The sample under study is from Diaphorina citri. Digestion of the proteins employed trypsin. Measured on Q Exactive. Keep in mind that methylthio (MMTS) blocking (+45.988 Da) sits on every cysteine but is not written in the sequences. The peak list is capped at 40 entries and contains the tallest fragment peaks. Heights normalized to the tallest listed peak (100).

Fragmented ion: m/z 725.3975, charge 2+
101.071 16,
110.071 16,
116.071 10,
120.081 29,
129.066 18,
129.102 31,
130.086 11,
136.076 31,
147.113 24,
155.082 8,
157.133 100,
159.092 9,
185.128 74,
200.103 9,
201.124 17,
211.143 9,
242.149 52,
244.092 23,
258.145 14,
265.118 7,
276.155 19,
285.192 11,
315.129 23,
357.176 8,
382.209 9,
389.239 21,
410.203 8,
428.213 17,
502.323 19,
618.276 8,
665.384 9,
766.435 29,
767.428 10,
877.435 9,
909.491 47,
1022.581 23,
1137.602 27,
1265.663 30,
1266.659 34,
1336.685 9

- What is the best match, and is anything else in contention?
  LAGADIE(+14.02)TYLLEK [0.90]

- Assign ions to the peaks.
  101.071 is AG-28 internal | 129.066 is AG internal | 129.102 is y1-18 | 130.086 is y1-17 | 136.076 is imm. Y | 147.113 is y1 | 157.133 is a2 | 185.128 is b2 | 200.103 is AGA internal | 242.149 is b3 | 244.092 is GAD internal | 258.145 is y2-18 | 265.118 is TY internal | 276.155 is y2 | 315.129 is AGAD internal | 357.176 is GADI internal | 389.239 is y3 | 410.203 is b5-18 | 428.213 is b5 | 502.323 is y4 | 665.384 is y5 | 766.435 is y6 | 909.491 is y7 | 1022.581 is y8 | 1137.602 is y9 | 1265.663 is y11 | 1266.659 is y11 M+1